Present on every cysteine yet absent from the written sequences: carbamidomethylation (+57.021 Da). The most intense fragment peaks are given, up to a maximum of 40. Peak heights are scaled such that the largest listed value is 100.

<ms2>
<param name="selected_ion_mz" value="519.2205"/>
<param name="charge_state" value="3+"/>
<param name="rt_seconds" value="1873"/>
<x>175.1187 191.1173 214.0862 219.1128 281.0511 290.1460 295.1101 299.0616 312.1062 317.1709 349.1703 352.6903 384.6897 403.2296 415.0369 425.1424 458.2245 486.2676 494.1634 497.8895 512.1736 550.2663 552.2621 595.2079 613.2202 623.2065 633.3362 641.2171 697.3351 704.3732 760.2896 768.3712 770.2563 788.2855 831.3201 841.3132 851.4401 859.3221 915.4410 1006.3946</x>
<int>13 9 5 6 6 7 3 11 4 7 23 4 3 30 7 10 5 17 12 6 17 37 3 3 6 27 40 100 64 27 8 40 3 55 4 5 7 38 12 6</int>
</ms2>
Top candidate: HGDDSEFAFM(ox)LDR, probability 0.99
Elemental formula: C66H94N18O24S
Precursor error: -0.8 ppm
Intensity explained: 94%
Bond coverage: 9 of 12
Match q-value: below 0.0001
Species: Ferrimicrobium acidiphilum
Interpreted peaks:
641.22,b6
697.34,y5
788.29,b7
768.37,y6
633.34,y5-CH4SO
859.32,b8
550.27,y4
403.23,y3
704.37,y6-CH4SO
623.21,b6-H2O
349.17,y5^2+
486.27,y4-CH4SO
512.17,b5
175.12,y1
494.16,b5-H2O
915.44,y7
425.14,b4
191.12,int FA-CO
760.29,a7
317.17,y5-CH4SO^2+
290.15,y2
851.44,y7-CH4SO
613.22,a6
1006.39,b9
497.89,precursor-CH4SO^3+
219.11,int FA
841.31,b8-H2O
458.22,y7^2+
312.11,b6-H2O^2+
352.69,y6-CH4SO^2+
384.69,y6^2+
295.11,int FM(ox)

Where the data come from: The sample under study is from Ferrimicrobium acidiphilum DSM 19497. Sample conditions: strain: DSM 19497; material: cells. Digested with trypsin. The measurements used Orbitrap Fusion as the mass spectrometer and HCD for fragmentation.